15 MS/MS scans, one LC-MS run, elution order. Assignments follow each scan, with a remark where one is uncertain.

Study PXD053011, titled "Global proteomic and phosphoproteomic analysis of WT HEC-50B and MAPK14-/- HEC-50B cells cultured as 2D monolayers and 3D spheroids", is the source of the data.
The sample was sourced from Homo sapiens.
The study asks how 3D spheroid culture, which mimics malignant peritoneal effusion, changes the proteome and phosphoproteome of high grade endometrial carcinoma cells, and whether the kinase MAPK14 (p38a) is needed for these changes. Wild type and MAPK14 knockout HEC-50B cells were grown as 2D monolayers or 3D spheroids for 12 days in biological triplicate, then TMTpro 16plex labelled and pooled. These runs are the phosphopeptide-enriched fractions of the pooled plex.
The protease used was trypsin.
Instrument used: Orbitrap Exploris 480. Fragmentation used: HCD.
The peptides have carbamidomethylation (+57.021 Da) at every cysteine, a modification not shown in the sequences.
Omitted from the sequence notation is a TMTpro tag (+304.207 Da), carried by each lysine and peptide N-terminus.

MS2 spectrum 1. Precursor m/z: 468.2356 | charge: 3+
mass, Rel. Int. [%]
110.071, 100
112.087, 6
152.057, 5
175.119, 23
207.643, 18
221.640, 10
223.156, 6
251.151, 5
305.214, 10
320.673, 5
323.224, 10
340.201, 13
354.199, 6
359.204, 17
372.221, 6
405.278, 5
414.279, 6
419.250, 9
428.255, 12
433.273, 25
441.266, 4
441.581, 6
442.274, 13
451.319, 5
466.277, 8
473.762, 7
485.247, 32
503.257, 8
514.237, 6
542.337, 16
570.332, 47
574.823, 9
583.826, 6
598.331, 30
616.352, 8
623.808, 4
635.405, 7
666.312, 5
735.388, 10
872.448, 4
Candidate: QHHLGS(ph)PSR, probability 99%
Marked peaks:
175.119 → y1
359.204 → y3
433.273 → b1
570.332 → b2
354.199 → b3++
485.247 → y5-H3PO4
598.331 → y6-H3PO4
735.388 → y7-H3PO4
872.448 → y8-H3PO4
473.762 → b6-H3PO4++
514.237 → b6-NH3++
405.278 → a1
542.337 → a2
223.156 → int(HL-CO)
251.151 → int(HL)
110.071 → immonium H
112.087 → immonium R-NH3
305.214 → whole tag

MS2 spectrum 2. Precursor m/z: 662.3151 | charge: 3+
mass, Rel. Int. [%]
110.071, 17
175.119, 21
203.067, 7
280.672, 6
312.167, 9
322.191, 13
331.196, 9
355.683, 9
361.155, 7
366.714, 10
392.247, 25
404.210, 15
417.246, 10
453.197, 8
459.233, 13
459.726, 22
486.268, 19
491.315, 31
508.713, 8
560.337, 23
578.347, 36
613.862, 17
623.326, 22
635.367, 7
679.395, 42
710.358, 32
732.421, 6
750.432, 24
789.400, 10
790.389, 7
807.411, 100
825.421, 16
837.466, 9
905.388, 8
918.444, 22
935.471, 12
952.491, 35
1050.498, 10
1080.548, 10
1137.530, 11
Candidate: SVSTASDQPSHS(ph)LER, probability 99%
Marked peaks:
175.119 → y1
417.246 → y3
361.155 → y5++
905.388 → y7
453.197 → y7++
392.247 → b1
491.315 → b2
578.347 → b3
679.395 → b4
750.432 → b5
837.466 → b6
952.491 → b7
1080.548 → b8
486.268 → y4-H3PO4
623.326 → y5-H3PO4
312.167 → y5-H3PO4++
710.358 → y6-H3PO4
355.683 → y6-H3PO4++
807.411 → y7-H3PO4
404.210 → y7-H3PO4++
935.471 → y8-H3PO4
508.713 → y8-NH3++
1050.498 → y9-H3PO4
1137.530 → y10-H3PO4
560.337 → b3-H2O
732.421 → b5-H2O
203.067 → int(SD)
110.071 → immonium H

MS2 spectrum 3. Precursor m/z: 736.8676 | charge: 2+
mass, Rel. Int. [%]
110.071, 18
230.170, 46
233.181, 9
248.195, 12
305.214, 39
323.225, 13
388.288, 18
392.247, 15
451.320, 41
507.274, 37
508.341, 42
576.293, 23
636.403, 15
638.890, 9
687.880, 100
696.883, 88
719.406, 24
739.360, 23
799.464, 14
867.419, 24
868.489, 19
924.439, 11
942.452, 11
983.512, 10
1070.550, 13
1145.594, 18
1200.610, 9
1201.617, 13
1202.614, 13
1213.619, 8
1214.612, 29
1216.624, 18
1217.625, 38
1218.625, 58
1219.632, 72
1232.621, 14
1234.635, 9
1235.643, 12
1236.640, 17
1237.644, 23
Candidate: SDS(ph)YQGK, probability 99%
Marked peaks:
451.320 → y1
508.341 → y2
636.403 → y3
799.464 → y4
392.247 → b1
507.274 → b2
868.489 → y5-H3PO4
983.512 → y6-H3PO4
576.293 → b3-H3PO4
739.360 → b4-H3PO4
867.419 → b5-H3PO4
924.439 → b6-H3PO4
687.880 → p-H3PO4++
305.214 → whole tag

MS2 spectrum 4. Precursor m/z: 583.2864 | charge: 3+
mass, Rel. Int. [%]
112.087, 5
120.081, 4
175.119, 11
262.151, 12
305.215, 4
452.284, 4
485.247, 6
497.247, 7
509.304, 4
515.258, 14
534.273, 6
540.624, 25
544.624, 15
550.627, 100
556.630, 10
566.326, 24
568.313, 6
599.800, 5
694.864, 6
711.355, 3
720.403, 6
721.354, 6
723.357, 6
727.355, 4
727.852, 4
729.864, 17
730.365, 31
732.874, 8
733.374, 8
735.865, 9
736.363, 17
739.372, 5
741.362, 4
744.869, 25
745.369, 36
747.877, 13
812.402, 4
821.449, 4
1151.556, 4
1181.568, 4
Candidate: FGGPGTASRPSS(ph)SR, probability 80% / FGGPGTASRPS(ph)SSR, probability 15%
Localization is not certain.
Marked peaks (best match):
175.119 → y1
262.151 → y2
452.284 → b1
509.304 → b2
566.326 → b3
720.403 → b5
821.449 → b6
568.313 → b9++
515.258 → y5-H3PO4
599.800 → y13-H3PO4++
694.864 → b12-H3PO4++
550.627 → p-H3PO4+++
112.087 → immonium R-NH3
120.081 → immonium F
305.215 → whole tag

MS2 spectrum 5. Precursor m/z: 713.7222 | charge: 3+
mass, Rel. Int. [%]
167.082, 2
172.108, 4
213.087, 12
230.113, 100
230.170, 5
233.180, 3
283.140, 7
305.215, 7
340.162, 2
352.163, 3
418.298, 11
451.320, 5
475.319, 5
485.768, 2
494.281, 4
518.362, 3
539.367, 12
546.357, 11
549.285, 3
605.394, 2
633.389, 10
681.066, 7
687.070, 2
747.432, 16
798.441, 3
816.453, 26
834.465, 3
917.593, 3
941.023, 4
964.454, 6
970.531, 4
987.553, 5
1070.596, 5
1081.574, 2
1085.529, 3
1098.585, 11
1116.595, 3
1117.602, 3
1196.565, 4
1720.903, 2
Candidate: EDTTSGS(ph)PPKK, probability 45% / EDTTS(ph)GSPPKK, probability 10% / EDTT(ph)SGSPPKK, probability 5% / EDT(ph)TSGSPPKK, probability 5% / something else, probability 35%
Localization is not certain.
Marked peaks (best match):
451.320 → y1
539.367 → y4++
549.285 → b2
964.454 → b7-H3PO4
681.066 → p-H3PO4+++
305.215 → whole tag

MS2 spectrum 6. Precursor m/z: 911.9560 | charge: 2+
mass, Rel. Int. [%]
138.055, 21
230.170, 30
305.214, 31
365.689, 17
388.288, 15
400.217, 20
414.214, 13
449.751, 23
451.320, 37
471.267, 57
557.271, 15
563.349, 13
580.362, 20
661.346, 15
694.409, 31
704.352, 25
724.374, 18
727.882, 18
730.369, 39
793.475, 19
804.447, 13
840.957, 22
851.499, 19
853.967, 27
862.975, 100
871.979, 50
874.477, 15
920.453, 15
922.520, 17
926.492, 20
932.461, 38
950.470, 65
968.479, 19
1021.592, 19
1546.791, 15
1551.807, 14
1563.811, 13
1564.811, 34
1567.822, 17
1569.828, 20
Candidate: GGTS(ph)DVEVNEK, probability 70% / GGT(ph)SDVEVNEK, probability 25%
Localization is not certain.
Marked peaks (best match):
451.320 → y1
580.362 → y2
694.409 → y3
793.475 → y4
922.520 → y5
1021.592 → y6
704.352 → b5-H3PO4
932.461 → b7-H3PO4
862.975 → p-H3PO4++
305.214 → whole tag

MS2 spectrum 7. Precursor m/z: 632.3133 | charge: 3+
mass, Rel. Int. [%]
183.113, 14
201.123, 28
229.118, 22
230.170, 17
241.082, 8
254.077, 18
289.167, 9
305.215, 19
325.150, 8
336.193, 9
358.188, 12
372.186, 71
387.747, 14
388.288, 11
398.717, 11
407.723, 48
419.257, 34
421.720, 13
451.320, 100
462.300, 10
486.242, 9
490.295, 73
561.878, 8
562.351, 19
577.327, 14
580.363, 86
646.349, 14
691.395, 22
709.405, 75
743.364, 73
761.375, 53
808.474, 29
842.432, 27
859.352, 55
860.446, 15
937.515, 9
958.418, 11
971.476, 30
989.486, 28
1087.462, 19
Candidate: NASS(ph)DVEVEEK, probability 98%
Marked peaks:
451.320 → y1
580.363 → y2
709.405 → y3
808.474 → y4
937.515 → y5
419.257 → b1
490.295 → b2
577.327 → b3
859.352 → b5
958.418 → b6
1087.462 → b7
562.351 → y2-H2O
691.395 → y3-H2O
646.349 → b4-H3PO4
761.375 → b5-H3PO4
860.446 → b6-H3PO4
989.486 → b7-H3PO4
462.300 → a2
201.123 → int(VE-CO)
229.118 → int(VE)
305.215 → whole tag

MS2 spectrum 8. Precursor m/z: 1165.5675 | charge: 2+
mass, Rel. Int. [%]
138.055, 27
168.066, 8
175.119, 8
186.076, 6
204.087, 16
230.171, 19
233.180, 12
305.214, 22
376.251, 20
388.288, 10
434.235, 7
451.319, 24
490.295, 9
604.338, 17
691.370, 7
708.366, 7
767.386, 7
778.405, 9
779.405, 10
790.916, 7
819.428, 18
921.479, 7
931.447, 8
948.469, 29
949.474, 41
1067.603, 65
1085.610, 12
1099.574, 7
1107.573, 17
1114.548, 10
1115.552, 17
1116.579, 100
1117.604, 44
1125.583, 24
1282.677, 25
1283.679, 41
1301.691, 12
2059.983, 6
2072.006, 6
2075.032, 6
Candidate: ANNSQEPS(ph)PQLASSVASTR as its M+2 isotope, probability 99%
Marked peaks:
175.119 → y1
434.235 → y4
778.405 → y8
376.251 → b1
490.295 → b2
604.338 → b3
691.370 → b4
819.428 → b5
948.469 → b6
1099.574 → y11-NH3
1282.677 → y13-H3PO4
931.447 → b6-NH3
1114.548 → b8-H3PO4
305.214 → whole tag
779.405 → y8 13C
949.474 → b6 13C
1115.552 → b8-H3PO4 13C
1283.679 → y13-H3PO4 13C

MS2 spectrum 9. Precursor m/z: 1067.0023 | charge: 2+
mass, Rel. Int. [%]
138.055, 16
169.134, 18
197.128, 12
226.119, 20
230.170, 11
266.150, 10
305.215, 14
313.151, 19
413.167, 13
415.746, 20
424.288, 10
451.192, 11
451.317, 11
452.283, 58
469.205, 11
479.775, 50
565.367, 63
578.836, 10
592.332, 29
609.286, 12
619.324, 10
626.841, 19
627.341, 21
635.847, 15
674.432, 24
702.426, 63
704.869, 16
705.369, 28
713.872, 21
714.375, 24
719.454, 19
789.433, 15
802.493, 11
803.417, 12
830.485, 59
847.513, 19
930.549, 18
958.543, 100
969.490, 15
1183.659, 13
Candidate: FIHQQPQSSS(ph)PVYGSS, probability 80% / FIHQQPQSS(ph)SPVYGSS, probability 15%
Localization is not certain.
Marked peaks (best match):
413.167 → y4
609.286 → y6
452.283 → b1
565.367 → b2
702.426 → b3
830.485 → b4
958.543 → b5
1183.659 → b7
635.847 → b8++
626.841 → b8-H2O++
713.872 → b10-H3PO4++
424.288 → a1
674.432 → a3
802.493 → a4
930.549 → a5
169.134 → int(PV-CO)
197.128 → int(PV)
226.119 → int(QP)
313.151 → int(PQS)
305.215 → whole tag
627.341 → b8-H2O++ 13C
714.375 → b10-H3PO4++ 13C

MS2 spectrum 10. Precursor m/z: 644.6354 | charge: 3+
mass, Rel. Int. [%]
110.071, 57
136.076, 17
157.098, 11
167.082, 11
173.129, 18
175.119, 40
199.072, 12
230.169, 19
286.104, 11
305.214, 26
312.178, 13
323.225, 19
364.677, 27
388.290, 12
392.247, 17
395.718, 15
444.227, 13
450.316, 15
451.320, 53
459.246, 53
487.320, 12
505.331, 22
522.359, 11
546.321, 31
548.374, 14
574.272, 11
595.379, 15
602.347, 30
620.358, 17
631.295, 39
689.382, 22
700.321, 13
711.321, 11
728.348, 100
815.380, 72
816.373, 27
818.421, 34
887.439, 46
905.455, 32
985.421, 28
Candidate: SLDS(ph)ESISPGDFHR as its M+1 isotope, probability 95%
Marked peaks:
175.119 → y1
312.178 → y2
459.246 → y3
574.272 → y4
631.295 → y5
728.348 → y6
364.677 → y6++
815.380 → y7
392.247 → b1
505.331 → b2
620.358 → b3
711.321 → y6-NH3
487.320 → b2-H2O
602.347 → b3-H2O
689.382 → b4-H3PO4
818.421 → b5-H3PO4
905.455 → b6-H3PO4
985.421 → b6-H2O
110.071 → immonium H
305.214 → whole tag

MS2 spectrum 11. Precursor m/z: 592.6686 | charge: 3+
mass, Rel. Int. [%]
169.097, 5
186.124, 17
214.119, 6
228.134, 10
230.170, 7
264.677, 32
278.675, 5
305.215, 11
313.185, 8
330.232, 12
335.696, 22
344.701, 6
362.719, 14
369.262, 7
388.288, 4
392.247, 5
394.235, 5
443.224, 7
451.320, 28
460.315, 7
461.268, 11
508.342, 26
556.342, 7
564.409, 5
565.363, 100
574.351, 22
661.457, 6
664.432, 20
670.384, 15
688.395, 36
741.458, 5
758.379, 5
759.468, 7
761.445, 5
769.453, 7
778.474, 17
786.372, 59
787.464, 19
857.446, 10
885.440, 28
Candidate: SS(ph)LNVLNVGGK, probability 98%
Marked peaks:
451.320 → y1
508.342 → y2
565.363 → y3
664.432 → y4
778.474 → y5
392.247 → b1
786.372 → b4
885.440 → b5
761.445 → y5-NH3
461.268 → b2-H3PO4
574.351 → b3-H3PO4
688.395 → b4-H3PO4
787.464 → b5-H3PO4
758.379 → a4
857.446 → a5
186.124 → int(NV-CO)
214.119 → int(NV)
228.134 → int(LN)
305.215 → whole tag

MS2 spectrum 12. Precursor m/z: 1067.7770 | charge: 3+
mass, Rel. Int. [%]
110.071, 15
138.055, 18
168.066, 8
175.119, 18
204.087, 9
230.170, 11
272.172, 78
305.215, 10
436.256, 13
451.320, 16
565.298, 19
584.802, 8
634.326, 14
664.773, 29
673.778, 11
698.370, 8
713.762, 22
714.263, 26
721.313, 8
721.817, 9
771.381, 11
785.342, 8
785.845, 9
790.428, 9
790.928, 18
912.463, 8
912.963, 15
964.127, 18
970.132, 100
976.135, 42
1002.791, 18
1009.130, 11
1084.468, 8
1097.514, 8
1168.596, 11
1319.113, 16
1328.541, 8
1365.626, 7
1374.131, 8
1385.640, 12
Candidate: MES(ph)HS(ph)EDEDLAGAVGGLGWNSRS(ph)PR, probability 80% / MES(ph)HS(ph)EDEDLAGAVGGLGWNS(ph)RSPR, probability 5%
Localization is not certain.
Marked peaks (best match):
175.119 → y1
272.172 → y2
436.256 → b1
565.298 → b2
698.370 → y6-H3PO4
1168.596 → y11-H3PO4
584.802 → y11-H3PO4++
790.428 → y16-H3PO4++
912.463 → y18-H3PO4++
634.326 → b3-H3PO4
771.381 → b4-H3PO4
713.762 → b9-H3PO4++
110.071 → immonium H
305.215 → whole tag
714.263 → b9-H3PO4++ 13C
912.963 → y18-H3PO4++ 13C

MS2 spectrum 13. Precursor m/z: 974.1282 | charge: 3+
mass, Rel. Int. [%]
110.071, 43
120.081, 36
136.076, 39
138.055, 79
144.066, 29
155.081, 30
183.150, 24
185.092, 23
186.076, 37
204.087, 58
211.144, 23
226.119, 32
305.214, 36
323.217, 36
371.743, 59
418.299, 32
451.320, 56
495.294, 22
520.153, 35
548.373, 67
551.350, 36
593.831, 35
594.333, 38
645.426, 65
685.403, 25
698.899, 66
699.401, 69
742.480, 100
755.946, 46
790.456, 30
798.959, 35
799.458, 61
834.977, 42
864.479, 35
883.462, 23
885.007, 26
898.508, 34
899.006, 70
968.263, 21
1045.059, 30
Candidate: IWEREPAPLLSAQYETLS(ph)DSDD as its M+1 isotope, probability 50% / IWEREPAPLLSAQYETLSDS(ph)DD as its M+1 isotope, probability 15% / IWEREPAPLLSAQY(ph)ETLSDSDD as its M+1 isotope, probability 10% / something else, probability 25%
Localization is not certain.
Marked peaks (best match):
418.299 → b1
593.831 → b7++
698.899 → b9++
798.959 → b11++
898.508 → b13++
520.153 → y5-H3PO4
136.076 → immonium Y
305.214 → whole tag
594.333 → b7++ 13C
699.401 → b9++ 13C
799.458 → b11++ 13C
899.006 → b13++ 13C

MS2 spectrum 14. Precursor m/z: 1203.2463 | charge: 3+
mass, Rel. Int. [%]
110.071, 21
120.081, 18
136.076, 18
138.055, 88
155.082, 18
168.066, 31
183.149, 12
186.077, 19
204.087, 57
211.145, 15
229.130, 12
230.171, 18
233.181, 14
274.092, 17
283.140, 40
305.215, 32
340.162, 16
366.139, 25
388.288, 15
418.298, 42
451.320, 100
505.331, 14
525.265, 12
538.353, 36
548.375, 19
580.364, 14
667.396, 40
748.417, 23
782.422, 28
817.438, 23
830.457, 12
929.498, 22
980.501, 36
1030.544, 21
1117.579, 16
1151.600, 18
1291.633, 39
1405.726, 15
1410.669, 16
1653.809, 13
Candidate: ISENS(ph)YSLDDLEIGPGQLSSSTFDSEK as its M+1 isotope, probability 85% / ISENSYS(ph)LDDLEIGPGQLSSSTFDSEK as its M+1 isotope, probability 10%
Localization is not certain.
Marked peaks (best match):
451.320 → y1
580.364 → y2
667.396 → y3
782.422 → y4
929.498 → y5
1030.544 → y6
1117.579 → y7
1291.633 → y9
418.298 → b1
505.331 → b2
748.417 → b4
817.438 → b5-H3PO4
980.501 → b6-H3PO4
1410.669 → b10-H3PO4
155.082 → int(GP)
283.140 → int(PGQ)
340.162 → int(GPGQ)
120.081 → immonium F
136.076 → immonium Y
305.215 → whole tag

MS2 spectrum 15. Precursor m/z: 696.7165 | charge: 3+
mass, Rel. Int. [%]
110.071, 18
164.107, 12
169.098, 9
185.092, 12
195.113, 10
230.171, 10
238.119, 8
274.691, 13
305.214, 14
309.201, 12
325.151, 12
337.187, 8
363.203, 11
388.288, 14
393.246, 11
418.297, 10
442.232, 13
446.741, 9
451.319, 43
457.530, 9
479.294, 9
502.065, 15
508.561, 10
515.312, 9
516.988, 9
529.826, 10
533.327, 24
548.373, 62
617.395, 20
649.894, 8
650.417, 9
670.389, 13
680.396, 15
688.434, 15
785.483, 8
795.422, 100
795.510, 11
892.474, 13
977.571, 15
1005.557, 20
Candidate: LDFDPLLSPAS(ph)PK, probability 99%
Marked peaks:
451.319 → y1
548.373 → y2
274.691 → y2++
442.232 → y5++
418.297 → b1
533.327 → b2
680.396 → b3
795.422 → b4
892.474 → b5
1005.557 → b6
617.395 → y3-H3PO4
309.201 → y3-H3PO4++
688.434 → y4-H3PO4
785.483 → y5-H3PO4
393.246 → y5-H3PO4++
515.312 → b2-H2O
169.098 → int(PA)
185.092 → int(SP)
305.214 → whole tag